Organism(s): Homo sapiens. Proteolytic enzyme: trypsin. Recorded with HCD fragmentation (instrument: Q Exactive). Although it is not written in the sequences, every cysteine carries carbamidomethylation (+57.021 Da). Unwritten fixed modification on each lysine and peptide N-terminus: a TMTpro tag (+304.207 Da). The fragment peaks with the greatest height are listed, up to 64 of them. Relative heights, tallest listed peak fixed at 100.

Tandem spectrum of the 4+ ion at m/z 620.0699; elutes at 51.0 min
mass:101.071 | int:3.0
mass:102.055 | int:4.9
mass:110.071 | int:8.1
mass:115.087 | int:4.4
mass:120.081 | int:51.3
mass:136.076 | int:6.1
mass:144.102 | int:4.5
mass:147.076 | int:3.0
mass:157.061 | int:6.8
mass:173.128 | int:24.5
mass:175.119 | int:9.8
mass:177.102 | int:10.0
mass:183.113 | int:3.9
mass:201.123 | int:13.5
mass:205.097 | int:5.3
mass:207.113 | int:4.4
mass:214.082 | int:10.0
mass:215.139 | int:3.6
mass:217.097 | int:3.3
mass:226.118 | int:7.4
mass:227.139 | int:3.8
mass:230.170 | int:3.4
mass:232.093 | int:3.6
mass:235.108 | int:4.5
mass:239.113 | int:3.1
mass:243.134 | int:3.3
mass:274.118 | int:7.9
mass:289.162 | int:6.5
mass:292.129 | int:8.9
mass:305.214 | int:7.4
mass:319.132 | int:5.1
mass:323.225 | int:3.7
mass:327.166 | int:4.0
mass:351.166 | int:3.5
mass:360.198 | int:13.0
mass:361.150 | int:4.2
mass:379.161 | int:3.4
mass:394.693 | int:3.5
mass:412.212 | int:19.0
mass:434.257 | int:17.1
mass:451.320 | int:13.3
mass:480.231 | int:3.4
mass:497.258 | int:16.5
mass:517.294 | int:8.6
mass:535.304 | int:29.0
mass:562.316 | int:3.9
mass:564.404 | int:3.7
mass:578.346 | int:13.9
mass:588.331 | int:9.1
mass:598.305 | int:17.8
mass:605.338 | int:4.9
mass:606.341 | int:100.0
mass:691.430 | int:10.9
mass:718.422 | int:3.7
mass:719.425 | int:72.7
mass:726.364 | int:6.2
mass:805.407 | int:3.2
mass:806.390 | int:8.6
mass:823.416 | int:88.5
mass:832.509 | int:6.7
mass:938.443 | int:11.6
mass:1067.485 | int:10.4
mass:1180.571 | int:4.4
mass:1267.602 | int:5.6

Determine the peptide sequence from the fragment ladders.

At charge 4+, a precursor m/z of 620.0699 gives a neutral mass of 2476.250 Da.

y series read C-terminus first; origin at water plus a proton (19.018):
y1 175.119: +156.101 = R
y2 289.162: +114.043 = N
y3 360.198: +71.036 = A
y4 497.258: +137.060 = H
y5 598.305: +101.047 = T
y6 726.364: +128.059 = Q
y7 823.416: +97.052 = P
y8 938.443: +115.027 = D
y9 1067.485: +129.042 = E
y10 1180.571: +113.086 = L/I
y11 1267.602: +87.031 = S
Spacing between the final y ion and MH+: 1209.66 = an unassigned stretch

From the N-terminus, the b series, with one proton (1.007) as its origin:
b1 434.257: +433.250 = E with the terminal +304.21
b2 535.304: +101.047 = T
b3 606.341: +71.037 = A
b4 719.425: +113.084 = L/I
b5 832.509: +113.084 = L/I

Across the two ladders, b 832.509 to the complement of y 1267.602: 378.15 = an unassigned stretch

Reading, N- to C-terminus: ETALL[378.15]SLEDPQTHANR (unresolved stretches are given as masses). Any L could be I.

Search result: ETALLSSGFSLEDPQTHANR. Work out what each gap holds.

SSGF weighs 378.154, for the gap of 378.15.
Its calculated mass is 2476.252 Da, and the precursor gives 2476.250.

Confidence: firm, 99%
Peak labels:
| m/z | ion |
|---|---|
| 175.119 | y1 |
| 289.162 | y2 |
| 360.198 | y3 |
| 497.258 | y4 |
| 598.305 | y5 |
| 726.364 | y6 |
| 823.416 | y7 |
| 412.212 | y7^2 |
| 938.443 | y8 |
| 1067.485 | y9 |
| 1180.571 | y10 |
| 1267.602 | y11 |
| 434.257 | b1 |
| 535.304 | b2 |
| 606.341 | b3 |
| 719.425 | b4 |
| 832.509 | b5 |
| 480.231 | y4-NH3 |
| 805.407 | y7-H2O |
| 806.390 | y7-NH3 |
| 517.294 | b2-H2O |
| 588.331 | b3-H2O |
| 578.346 | a3 |
| 691.430 | a4 |
| 173.128 | int LS-CO |
| 177.102 | int GF-CO |
| 183.113 | int LS-H2O |
| 201.123 | int LS |
| 205.097 | int GF |
| 207.113 | int FS-CO |
| 214.082 | int SSG-H2O |
| 215.139 | int LE-CO |
| 217.097 | int FS-H2O |
| 226.118 | int PQ |
| 232.093 | int SSG |
| 235.108 | int FS |
| 239.113 | int TH |
| 243.134 | int LE |
| 274.118 | int SGF-H2O |
| 292.129 | int SGF |
| 327.166 | int PQT |
| 379.161 | int SSGF |
| 101.071 | imm. Q |
| 102.055 | imm. E |
| 110.071 | imm. H |
| 120.081 | imm. F |
| 305.214 | cleaved tag |